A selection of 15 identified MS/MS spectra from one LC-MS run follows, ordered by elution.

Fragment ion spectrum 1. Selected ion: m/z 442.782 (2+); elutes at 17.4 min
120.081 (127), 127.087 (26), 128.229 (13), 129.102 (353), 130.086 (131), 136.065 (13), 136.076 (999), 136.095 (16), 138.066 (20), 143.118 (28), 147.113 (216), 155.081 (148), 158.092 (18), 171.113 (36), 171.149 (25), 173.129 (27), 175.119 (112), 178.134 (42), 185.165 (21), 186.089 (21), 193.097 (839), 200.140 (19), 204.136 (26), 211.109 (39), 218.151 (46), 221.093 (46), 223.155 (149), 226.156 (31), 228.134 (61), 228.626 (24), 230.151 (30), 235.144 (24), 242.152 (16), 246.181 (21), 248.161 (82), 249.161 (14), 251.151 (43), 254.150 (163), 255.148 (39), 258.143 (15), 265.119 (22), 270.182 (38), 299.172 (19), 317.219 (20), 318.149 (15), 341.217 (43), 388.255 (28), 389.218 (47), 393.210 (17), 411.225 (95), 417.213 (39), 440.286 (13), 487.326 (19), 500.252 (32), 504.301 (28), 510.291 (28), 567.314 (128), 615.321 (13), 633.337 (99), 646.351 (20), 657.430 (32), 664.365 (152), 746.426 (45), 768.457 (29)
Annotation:
147.113,y1
218.151,y2
317.219,y3
388.255,y4
487.326,y5
657.430,y7
228.134,b2
299.172,b3
129.102,y1-H2O
130.086,y1-NH3
768.457,y8-NH3
211.109,b2-NH3
200.140,a2
Top hit: VQAVVAVAK 90%
Chemical formula: C40H73N11O11 | Bonds covered: 7 of 8 | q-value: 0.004 | Protein's organism: Gallus gallus | Neutral mass: 883.549 Da

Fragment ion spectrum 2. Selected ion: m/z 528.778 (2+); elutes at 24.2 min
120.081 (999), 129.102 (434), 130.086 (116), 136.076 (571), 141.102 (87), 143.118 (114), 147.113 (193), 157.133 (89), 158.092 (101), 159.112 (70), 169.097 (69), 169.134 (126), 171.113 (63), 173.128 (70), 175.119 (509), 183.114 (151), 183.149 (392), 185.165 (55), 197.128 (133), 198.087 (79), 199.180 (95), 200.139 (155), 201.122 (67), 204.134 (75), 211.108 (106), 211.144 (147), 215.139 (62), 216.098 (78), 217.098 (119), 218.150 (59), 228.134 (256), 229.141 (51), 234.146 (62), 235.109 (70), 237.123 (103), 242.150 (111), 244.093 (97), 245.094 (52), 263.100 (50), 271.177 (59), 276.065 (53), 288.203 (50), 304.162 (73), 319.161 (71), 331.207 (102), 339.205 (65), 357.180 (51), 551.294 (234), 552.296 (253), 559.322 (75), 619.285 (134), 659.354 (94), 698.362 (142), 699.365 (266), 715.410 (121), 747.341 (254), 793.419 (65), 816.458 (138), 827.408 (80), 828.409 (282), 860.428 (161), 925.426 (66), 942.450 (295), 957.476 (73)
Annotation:
175.119,y1
304.162,y2
619.285,y4
747.341,y5
860.428,y6
957.476,y7
197.128,b2
158.092,y1-NH3
169.134,a2
Top hit: VPIQWEER 99%
Chemical formula: C48H73N13O14 | Bonds covered: 6 of 7 | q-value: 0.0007 | Neutral mass: 1055.541 Da
Probable co-eluting peptide: INEFGYGVR (2+, m/z 527.77): b2 228.134, y3 331.207, b3 357.180, y5 551.294, y6 698.362, y7 827.408

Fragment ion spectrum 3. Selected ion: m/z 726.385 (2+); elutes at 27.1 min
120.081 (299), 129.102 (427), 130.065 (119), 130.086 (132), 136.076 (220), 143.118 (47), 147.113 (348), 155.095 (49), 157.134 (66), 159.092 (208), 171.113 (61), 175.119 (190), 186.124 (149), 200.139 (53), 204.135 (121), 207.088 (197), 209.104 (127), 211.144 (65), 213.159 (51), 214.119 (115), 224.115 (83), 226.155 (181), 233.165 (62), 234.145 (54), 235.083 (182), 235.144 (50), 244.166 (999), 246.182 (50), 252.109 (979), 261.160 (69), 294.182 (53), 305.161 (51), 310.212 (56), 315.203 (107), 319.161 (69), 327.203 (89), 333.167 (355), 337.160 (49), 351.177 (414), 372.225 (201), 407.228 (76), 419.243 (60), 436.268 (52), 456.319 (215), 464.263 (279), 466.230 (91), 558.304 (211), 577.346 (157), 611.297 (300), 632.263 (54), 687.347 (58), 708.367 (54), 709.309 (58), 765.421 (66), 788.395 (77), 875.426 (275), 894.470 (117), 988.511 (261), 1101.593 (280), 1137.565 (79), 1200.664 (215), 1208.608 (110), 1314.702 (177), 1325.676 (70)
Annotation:
147.113,y1
244.166,y2
315.203,y3
372.225,y4
558.304,y5
687.347,y6
788.395,y7
875.426,y8
988.511,y9
1101.593,y10
1200.664,y11
1314.702,y12
252.109,b2
351.177,b3
464.263,b4
577.346,b5
765.421,b7
894.470,b8
1137.565,b10
1208.608,b11
129.102,y1-H2O
130.086,y1-NH3
226.155,y2-H2O
235.083,b2-NH3
333.167,b3-H2O
224.115,a2
436.268,a4
186.124,internal NV-CO
213.159,internal VL
214.119,internal NV
327.203,internal NVL
159.092,imm. W
Top hit: HNVLISTEWGAPK 99%
Chemical formula: C66H102N18O19 | Bonds covered: 12 of 12 | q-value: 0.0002 | Protein's organism: Gallus gallus | Neutral mass: 1450.755 Da

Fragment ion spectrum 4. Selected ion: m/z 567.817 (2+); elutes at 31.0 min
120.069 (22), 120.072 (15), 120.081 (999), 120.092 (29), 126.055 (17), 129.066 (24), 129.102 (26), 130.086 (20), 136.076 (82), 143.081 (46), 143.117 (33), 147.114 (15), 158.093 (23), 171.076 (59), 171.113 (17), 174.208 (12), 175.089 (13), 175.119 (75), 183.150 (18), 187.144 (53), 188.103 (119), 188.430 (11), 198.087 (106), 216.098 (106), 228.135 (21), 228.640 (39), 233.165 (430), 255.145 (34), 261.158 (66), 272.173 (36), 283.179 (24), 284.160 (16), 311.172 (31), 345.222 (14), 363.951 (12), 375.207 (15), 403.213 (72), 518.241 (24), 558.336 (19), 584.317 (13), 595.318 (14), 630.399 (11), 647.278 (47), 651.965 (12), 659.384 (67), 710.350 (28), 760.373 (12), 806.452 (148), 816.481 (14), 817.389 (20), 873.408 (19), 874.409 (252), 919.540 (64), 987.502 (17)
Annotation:
175.119,y1
345.222,y3
558.336,y5
659.384,y6
806.452,y7
919.540,y8
216.098,b2
158.093,y1-NH3
198.087,b2-H2O
311.172,b3-H2O
188.103,a2
143.117,internal GL-CO
171.113,internal GL
233.165,internal IF-CO
261.158,internal IF
120.081,imm. F
Top hit: NTIFTNVGLR 99%
Chemical formula: C50H83N15O15 | Bonds covered: 6 of 9 | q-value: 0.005 | Protein's organism: Gallus gallus | Neutral mass: 1133.619 Da

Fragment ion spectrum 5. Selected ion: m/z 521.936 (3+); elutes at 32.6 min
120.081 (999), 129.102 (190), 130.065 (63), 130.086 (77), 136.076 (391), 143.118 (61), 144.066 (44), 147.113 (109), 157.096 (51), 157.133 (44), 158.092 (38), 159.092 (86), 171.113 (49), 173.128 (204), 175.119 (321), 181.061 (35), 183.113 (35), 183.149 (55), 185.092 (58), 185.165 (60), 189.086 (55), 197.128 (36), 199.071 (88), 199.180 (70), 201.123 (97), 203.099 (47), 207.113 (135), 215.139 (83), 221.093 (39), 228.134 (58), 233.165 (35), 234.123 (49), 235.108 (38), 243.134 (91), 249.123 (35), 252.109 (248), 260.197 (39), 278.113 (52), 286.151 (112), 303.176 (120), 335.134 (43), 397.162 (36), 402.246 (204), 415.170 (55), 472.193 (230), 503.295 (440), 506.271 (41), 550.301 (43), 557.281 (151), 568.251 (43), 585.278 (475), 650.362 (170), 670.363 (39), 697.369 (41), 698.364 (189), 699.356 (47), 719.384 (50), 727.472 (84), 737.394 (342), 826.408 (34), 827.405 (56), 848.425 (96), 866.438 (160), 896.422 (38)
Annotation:
175.119,y1
303.176,y2
402.246,y3
503.295,y4
650.362,y5
737.394,y6
866.438,y7
252.109,b2
415.170,b3
472.193,b4
585.278,b5
698.364,b6
827.405,b7
158.092,y1-NH3
286.151,y2-NH3
719.384,y6-H2O
848.425,y7-H2O
397.162,b3-H2O
568.251,b5-NH3
896.422,b8-H2O
557.281,a5
670.363,a6
143.118,internal GI-CO
171.113,internal GI
173.128,internal TV-CO
183.113,internal TV-H2O
201.123,internal TV
207.113,internal SF-CO
215.139,internal LE-CO
221.093,internal YG
228.134,internal VQ
235.108,internal SF
243.134,internal LE
249.123,internal FT
278.113,internal NY
335.134,internal NYG
120.081,imm. F
136.076,imm. Y
Top hit: HNYGILESFTVQR 99%
Chemical formula: C70H106N20O21 | Bonds covered: 11 of 12 | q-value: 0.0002 | Neutral mass: 1562.786 Da

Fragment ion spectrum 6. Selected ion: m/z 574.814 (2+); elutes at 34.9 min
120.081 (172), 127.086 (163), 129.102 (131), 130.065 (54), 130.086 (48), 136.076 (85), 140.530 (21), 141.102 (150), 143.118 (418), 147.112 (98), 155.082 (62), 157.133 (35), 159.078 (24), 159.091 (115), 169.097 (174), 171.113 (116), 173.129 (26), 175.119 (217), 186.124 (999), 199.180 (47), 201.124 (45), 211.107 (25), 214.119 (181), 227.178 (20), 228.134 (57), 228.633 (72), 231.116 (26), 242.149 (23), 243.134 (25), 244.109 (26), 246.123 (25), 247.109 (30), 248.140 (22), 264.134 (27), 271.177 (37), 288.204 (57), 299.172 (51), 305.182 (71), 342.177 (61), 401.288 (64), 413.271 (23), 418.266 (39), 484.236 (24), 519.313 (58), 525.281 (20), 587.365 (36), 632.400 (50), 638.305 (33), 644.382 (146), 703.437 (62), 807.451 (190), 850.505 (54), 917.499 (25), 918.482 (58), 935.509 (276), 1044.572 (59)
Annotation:
175.119,y1
288.204,y2
401.288,y3
587.365,y4
644.382,y5
807.451,y6
935.509,y7
214.119,b2
342.177,b3
271.177,y2-NH3
918.482,y7-NH3
186.124,a2
228.134,internal VQ
244.109,internal GW
136.076,imm. Y
159.091,imm. W
Top hit: NVQYGWLIR 99%
Chemical formula: C54H81N15O13 | Bonds covered: 7 of 8 | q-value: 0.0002 | Neutral mass: 1147.613 Da
Probable co-eluting peptide: GLQFAITISAK (2+, m/z 574.84): y1 147.112, b2 171.113, b3 299.172, y3 305.182, y4 418.266, y5 519.313, y6 632.400, y7 703.437, y8 850.505

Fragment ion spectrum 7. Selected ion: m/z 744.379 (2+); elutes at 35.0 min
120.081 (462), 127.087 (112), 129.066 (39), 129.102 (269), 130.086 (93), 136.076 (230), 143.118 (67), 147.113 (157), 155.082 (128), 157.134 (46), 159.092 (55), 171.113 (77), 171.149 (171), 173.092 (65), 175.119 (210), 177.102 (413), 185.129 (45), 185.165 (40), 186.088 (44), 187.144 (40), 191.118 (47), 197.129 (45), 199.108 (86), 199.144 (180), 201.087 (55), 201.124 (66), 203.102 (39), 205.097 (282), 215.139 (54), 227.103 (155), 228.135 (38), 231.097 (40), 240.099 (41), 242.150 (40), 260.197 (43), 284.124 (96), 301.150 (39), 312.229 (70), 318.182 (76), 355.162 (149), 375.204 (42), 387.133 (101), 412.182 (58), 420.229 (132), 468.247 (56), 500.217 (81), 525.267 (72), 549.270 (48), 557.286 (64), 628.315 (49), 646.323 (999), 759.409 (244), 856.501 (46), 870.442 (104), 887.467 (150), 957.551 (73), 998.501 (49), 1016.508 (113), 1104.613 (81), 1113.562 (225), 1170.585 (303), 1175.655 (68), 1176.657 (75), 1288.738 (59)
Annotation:
147.113,y1
260.197,y2
420.229,y3
549.270,y4
646.323,y5
759.409,y6
887.467,y7
1016.508,y8
1113.562,y9
557.286,y9^2+
1170.585,y10
205.097,b2
318.182,b3
375.204,b4
129.102,y1-H2O
130.086,y1-NH3
628.315,y5-H2O
870.442,y7-NH3
998.501,y8-H2O
177.102,a2
127.087,internal GP-CO
143.118,internal LG-CO
155.082,internal GP
171.113,internal LG
199.108,internal PE-CO
227.103,internal PE
242.150,internal QL
284.124,internal GPE
355.162,internal PEQ
387.133,internal PEC[Carbamidomethyl]
412.182,internal GPEQ
468.247,internal PEQL
500.217,internal LPEC[Carbamidomethyl]
120.081,imm. F
Top hit: GFLGPEQLPEC[Carbamidomethyl]LK 99%
Chemical formula: C67H106N16O20S | Bonds covered: 11 of 12 | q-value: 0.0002 | Protein's organism: Gallus gallus | Neutral mass: 1486.743 Da

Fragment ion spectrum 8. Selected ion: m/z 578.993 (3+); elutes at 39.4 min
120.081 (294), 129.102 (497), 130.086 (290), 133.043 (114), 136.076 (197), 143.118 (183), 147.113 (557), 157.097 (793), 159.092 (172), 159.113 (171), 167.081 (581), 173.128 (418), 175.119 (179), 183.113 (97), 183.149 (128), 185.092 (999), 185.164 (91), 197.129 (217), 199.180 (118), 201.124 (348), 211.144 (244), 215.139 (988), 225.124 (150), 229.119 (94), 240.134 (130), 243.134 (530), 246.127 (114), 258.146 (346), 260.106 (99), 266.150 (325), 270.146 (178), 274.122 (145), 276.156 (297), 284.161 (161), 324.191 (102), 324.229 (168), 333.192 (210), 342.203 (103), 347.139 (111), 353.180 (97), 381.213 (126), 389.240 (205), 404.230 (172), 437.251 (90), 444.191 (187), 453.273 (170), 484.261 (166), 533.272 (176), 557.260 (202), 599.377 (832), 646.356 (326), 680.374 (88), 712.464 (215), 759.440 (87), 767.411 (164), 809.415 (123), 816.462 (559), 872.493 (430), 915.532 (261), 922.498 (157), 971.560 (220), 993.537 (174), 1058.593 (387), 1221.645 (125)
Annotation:
175.119,y1
437.251,y3
680.374,y5
809.415,y6
922.498,y7
993.537,y8
1221.645,y10
201.124,b2
183.113,b2-H2O
270.146,b3-H2O
173.128,a2
136.076,imm. Y
Top hit: LSSLLDLALEKDYVR 90%
Chemical formula: C78H131N19O25 | Bonds covered: 8 of 14 | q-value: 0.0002 | Neutral mass: 1733.957 Da

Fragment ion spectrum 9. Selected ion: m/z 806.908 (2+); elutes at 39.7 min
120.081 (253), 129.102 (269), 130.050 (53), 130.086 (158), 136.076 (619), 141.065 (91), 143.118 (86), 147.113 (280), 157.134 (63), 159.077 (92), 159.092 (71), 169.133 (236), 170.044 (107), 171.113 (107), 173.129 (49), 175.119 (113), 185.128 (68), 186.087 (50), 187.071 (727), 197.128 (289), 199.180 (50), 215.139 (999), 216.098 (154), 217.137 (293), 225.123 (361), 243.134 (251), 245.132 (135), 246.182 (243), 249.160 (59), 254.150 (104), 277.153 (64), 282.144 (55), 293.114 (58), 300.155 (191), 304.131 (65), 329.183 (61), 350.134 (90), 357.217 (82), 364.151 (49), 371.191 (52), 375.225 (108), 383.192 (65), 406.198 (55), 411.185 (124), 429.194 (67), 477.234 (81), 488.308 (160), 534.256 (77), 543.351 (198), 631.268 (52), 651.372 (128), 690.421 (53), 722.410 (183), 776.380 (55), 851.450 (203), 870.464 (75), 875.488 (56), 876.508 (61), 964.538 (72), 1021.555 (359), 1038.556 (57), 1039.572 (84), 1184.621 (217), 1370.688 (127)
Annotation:
147.113,y1
246.182,y2
375.225,y3
488.308,y4
651.372,y5
722.410,y6
851.450,y7
964.538,y8
1021.555,y9
1184.621,y10
1370.688,y12
243.134,b2
300.155,b3
429.194,b4
129.102,y1-H2O
130.086,y1-NH3
357.217,y3-H2O
225.123,b2-H2O
282.144,b3-H2O
411.185,b4-H2O
631.268,b6-H2O
215.139,a2
143.118,internal LG-CO
159.077,internal GE-CO
171.113,internal LG
187.071,internal GE
249.160,internal YL-CO
277.153,internal YL
293.114,internal EY
350.134,internal GEY
364.151,internal EAY
371.191,internal GLEA
406.198,internal YLE
477.234,internal LEAY
136.076,imm. Y
Top hit: ELGEYGLEAYLEVK 99%
Chemical formula: C74H113N15O25 | Bonds covered: 12 of 13 | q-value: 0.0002 | Protein's organism: Gallus gallus | Neutral mass: 1611.801 Da

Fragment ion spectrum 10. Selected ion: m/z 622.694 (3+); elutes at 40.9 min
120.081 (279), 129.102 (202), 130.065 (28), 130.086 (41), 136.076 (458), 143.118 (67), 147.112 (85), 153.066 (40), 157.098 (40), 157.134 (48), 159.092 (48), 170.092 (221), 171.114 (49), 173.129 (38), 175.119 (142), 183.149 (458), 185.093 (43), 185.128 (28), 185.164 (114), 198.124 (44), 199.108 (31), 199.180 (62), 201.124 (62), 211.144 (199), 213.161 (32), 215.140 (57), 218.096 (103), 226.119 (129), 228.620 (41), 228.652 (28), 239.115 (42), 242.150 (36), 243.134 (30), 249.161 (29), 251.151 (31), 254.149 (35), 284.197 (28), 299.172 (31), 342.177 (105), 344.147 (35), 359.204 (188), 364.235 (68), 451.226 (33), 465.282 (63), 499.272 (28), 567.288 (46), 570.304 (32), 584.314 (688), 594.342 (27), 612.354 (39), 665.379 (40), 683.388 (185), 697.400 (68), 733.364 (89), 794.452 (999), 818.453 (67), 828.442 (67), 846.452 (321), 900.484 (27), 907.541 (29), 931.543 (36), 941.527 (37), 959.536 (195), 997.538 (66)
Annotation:
175.119,y1
359.204,y3
584.314,y5
697.400,y6
794.452,y7
907.541,y8
364.235,b3
465.282,b4
612.354,b5
683.388,b6
846.452,b7
959.536,b8
342.177,y3-NH3
567.288,y5-NH3
594.342,b5-H2O
665.379,b6-H2O
828.442,b7-H2O
941.527,b8-H2O
199.180,a2
818.453,a7
931.543,a8
157.098,internal PS-CO
183.149,internal IP-CO
185.093,internal PS
198.124,internal PQ-CO
211.144,internal IP
226.119,internal PQ
239.115,internal HT
251.151,internal LH
120.081,imm. F
136.076,imm. Y
Top hit: ILHTFAYLIPLPQPSR 99%
Chemical formula: C90H140N22O21 | Bonds covered: 11 of 15 | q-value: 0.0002 | Protein's organism: Gallus gallus | Neutral mass: 1865.060 Da

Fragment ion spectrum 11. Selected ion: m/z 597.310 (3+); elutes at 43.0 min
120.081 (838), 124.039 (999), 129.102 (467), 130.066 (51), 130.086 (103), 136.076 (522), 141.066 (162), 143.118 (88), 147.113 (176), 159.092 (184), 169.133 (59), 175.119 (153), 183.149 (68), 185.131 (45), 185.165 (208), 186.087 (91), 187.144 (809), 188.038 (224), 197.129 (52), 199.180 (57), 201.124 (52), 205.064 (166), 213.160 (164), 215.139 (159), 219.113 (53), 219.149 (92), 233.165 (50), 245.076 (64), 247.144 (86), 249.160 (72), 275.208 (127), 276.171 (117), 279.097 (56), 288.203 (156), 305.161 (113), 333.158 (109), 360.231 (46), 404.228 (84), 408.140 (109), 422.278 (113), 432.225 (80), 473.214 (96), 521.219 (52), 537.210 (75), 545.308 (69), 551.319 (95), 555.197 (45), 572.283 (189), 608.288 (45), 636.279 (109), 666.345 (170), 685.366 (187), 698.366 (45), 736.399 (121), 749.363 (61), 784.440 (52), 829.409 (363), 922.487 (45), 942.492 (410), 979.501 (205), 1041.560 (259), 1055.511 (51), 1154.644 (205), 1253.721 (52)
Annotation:
147.113,y1
275.208,y2
422.278,y3
551.319,y4
666.345,y5
829.409,y6
942.492,y7
1041.560,y8
1154.644,y9
1253.721,y10
205.064,b2
537.210,b6
636.279,b7
749.363,b8
129.102,y1-H2O
130.086,y1-NH3
141.066,b2-CH4SO
473.214,b6-CH4SO
572.283,b7-CH4SO
685.366,b8-CH4SO
784.440,b9-CH4SO
608.288,a7
186.087,internal GGA
333.158,internal GGAF
408.140,internal YDE
120.081,imm. F
136.076,imm. Y
Top hit: GM[Oxidation]GGAFVLVLYDEFKK 99%
Chemical formula: C84H128N18O23S | Bonds covered: 11 of 15 | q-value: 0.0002 | Neutral mass: 1788.908 Da

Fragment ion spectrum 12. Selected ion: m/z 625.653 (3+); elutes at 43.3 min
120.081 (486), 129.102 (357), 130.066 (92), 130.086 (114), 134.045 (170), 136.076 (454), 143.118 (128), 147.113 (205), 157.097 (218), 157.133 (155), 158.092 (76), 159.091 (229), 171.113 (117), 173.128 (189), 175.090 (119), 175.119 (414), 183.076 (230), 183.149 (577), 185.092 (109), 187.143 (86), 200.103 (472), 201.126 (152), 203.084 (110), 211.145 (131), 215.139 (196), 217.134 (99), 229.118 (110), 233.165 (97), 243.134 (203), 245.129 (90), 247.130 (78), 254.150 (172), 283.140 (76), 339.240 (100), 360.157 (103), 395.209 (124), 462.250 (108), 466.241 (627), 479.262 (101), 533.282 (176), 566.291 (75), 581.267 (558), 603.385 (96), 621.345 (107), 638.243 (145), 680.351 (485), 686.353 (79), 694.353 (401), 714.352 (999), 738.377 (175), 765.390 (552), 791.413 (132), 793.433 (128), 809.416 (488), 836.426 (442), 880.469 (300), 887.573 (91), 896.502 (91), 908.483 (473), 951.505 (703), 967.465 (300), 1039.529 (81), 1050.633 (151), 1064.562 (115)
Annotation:
175.119,y1
395.209,y3
466.241,y4
581.267,y5
694.353,y6
765.390,y7
836.426,y8
967.465,y9
185.092,b2
566.291,b6
738.377,b8
809.416,b9
908.483,b10
1039.529,b11
158.092,y1-NH3
791.413,b9-H2O
157.097,a2
254.150,a3
283.140,internal PGQ
479.262,internal PPGQV
136.076,imm. Y
Top hit: SPPGQVTAAVMAAIDAGYR 99%
Chemical formula: C81H131N23O26S | Bonds covered: 12 of 18 | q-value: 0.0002 | Neutral mass: 1873.937 Da

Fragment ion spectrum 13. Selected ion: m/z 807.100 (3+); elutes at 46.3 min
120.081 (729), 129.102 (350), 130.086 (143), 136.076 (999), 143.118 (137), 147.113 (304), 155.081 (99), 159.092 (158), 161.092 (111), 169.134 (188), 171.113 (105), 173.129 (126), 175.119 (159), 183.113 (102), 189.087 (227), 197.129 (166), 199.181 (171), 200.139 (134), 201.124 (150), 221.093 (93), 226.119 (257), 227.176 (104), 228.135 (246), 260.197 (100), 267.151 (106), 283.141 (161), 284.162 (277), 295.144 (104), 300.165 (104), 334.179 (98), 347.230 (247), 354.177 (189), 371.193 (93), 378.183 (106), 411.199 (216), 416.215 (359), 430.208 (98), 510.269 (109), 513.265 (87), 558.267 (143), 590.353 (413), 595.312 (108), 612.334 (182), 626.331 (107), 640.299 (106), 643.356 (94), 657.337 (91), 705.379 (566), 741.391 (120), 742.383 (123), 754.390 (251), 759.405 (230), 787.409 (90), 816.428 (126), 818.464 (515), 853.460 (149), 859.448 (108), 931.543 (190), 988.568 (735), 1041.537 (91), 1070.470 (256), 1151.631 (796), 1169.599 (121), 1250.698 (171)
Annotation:
147.113,y1
260.197,y2
347.230,y3
590.353,y6
705.379,y7
818.464,y8
931.543,y9
988.568,y10
1151.631,y11
1250.698,y12
189.087,b2
416.215,b4
513.265,b5
612.334,b6
759.405,b7
816.428,b8
1041.537,b10
1169.599,b11
129.102,y1-H2O
130.086,y1-NH3
284.162,b3-H2O
595.312,b6-NH3
741.391,b7-H2O
742.383,b7-NH3
161.092,a2
143.118,internal GL-CO
155.081,internal GP
169.134,internal PV-CO
171.113,internal GL
173.129,internal SL-CO
183.113,internal SL-H2O
197.129,internal PV
199.181,internal LI-CO
200.139,internal LN-CO
201.124,internal SL
221.093,internal YG
226.119,internal PQ
227.176,internal LI
228.135,internal LN
283.141,internal GPQ
334.179,internal YGL
354.177,internal PQQ
411.199,internal GPQQ
430.208,internal FGPQ
626.331,internal PVFGPQ
120.081,imm. F
136.076,imm. Y
Top hit: TSLNPVFGPQQVYGLIDGSVSIK 99%
Chemical formula: C110H175N27O34 | Bonds covered: 17 of 22 | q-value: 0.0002 | Protein's organism: Gallus gallus | Neutral mass: 2418.278 Da

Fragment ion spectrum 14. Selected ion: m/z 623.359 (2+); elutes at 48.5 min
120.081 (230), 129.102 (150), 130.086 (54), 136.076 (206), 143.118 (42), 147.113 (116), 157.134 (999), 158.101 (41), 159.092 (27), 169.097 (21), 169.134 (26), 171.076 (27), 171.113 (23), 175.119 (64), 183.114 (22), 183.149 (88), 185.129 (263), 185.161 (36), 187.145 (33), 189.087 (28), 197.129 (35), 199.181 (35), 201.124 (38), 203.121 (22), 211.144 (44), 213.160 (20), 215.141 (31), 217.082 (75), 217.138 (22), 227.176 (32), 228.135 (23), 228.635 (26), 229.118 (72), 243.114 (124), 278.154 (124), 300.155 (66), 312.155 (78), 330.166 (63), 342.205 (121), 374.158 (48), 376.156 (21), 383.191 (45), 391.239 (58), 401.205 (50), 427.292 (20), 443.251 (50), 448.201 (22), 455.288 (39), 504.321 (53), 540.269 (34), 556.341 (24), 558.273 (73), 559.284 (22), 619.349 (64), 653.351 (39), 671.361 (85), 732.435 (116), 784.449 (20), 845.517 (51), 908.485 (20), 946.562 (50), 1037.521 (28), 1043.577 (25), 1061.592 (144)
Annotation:
147.113,y1
278.154,y2
391.239,y3
504.321,y4
619.349,y5
732.435,y6
845.517,y7
946.562,y8
1061.592,y9
185.129,b2
300.155,b3
401.205,b4
129.102,y1-H2O
130.086,y1-NH3
1043.577,y9-H2O
383.191,b4-H2O
157.134,a2
187.145,internal TL-CO
189.087,internal DT-CO
197.129,internal TL-H2O
199.181,internal LL-CO
201.124,internal ID-CO
215.141,internal TL
217.082,internal DT
227.176,internal LL
229.118,internal ID
312.155,internal IDT-H2O
330.166,internal IDT
342.205,internal LLD
443.251,internal IDTL
455.288,internal LLDL
Top hit: AIDTLLDLIMK 99%
Chemical formula: C56H100N12O17S | Bonds covered: 9 of 10 | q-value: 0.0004 | Protein's organism: Gallus gallus | Neutral mass: 1244.703 Da

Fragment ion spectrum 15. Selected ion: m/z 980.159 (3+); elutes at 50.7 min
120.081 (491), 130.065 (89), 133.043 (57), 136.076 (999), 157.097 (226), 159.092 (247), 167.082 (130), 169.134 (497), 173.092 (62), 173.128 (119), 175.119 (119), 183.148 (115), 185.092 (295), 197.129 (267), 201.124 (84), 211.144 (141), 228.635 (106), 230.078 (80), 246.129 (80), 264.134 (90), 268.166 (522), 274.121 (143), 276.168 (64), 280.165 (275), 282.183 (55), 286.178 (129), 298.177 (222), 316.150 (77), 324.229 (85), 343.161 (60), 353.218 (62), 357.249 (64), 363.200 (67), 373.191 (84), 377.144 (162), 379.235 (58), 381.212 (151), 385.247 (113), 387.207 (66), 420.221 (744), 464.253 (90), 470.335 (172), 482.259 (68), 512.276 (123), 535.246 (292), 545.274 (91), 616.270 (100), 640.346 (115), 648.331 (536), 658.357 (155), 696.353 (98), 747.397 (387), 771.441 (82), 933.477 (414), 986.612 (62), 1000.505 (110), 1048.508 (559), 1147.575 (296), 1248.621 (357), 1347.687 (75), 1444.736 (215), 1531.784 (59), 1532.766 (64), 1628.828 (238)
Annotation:
175.119,y1
276.168,y2
363.200,y3
420.221,y4
535.246,y5
648.331,y6
747.397,y7
933.477,y8
1048.508,y9
1248.621,y11
1347.687,y12
1444.736,y13
1531.784,y14
1628.828,y15
173.092,b2
286.178,b3
385.247,b4
545.274,b5
658.357,b6
771.441,b7
1000.505,b9
1147.575,b10
316.150,y6-NH3^2+
268.166,b3-H2O
640.346,b6-H2O
357.249,a4
157.097,internal PS-CO
167.082,internal PS-H2O
169.134,internal PV-CO
173.128,internal VT-CO
185.092,internal PS
197.129,internal PV
201.124,internal VT
230.078,internal ND
246.129,internal C[Carbamidomethyl]L-CO
274.121,internal C[Carbamidomethyl]L
280.165,internal PVT-H2O
298.177,internal PVT
343.161,internal IND
373.191,internal LVC[Carbamidomethyl]
377.144,internal NDF
381.212,internal PSPV
387.207,internal C[Carbamidomethyl]LI
482.259,internal PSPVT
120.081,imm. F
133.043,imm. C(cam)
136.076,imm. Y
159.092,imm. W
Top hit: ATLVC[Carbamidomethyl]LINDFYPSPVTVDWVIDGSTR 99%
Chemical formula: C133H204N32O41S | Bonds covered: 22 of 25 | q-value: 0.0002 | Neutral mass: 2937.455 Da

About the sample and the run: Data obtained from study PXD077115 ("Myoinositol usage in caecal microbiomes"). The sample derives from Gallus gallus. The sample was digested using trypsin. Acquisition: HCD on Q Exactive HF.